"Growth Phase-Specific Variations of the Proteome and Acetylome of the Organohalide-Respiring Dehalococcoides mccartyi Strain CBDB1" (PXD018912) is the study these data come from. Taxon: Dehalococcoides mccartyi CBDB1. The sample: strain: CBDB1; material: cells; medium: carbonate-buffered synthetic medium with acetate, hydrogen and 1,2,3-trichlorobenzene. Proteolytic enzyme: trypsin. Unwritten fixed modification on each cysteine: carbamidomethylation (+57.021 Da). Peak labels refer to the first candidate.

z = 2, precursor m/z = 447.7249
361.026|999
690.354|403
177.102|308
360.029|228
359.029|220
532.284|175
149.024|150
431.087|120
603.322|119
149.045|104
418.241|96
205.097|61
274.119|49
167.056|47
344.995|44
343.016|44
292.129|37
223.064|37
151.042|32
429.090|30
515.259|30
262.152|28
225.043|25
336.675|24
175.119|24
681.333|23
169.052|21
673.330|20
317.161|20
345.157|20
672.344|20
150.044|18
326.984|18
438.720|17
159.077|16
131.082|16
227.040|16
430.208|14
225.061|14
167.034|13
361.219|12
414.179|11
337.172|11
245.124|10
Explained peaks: y(1) +R 175.119 | y(2) +S 262.152 | y(3) +V 361.219 | y(4) +G 418.241 | y(5) +N 532.284 | y(6) +A 603.322 | y(7) +S 690.354 | b(2) +GF 205.097 | b(3) +S 292.129 | y(2)-NH3 245.124 | y(5)-NH3 515.259 | y(7)-H2O 672.344 | y(7)-NH3 673.330 | y(7)-H2O^2 336.675 | b(3)-H2O 274.119 | b(4)-H2O 345.157 | a(2) 177.102 | precursor-H2O^2 438.720
Best candidate: GFSANGVSR (prob. 0.99)
Modified residues: none
Chemical formula: C37H59N13O13
Calculated mass: 893.4355 Da
Precursor error: -0.3 ppm
Bond coverage: 7 of 8
Protein's organism: Dehalococcoides mccartyi
Precursor neutral mass: 893.435 Da
Order not fixed by the main ion series: G1-F2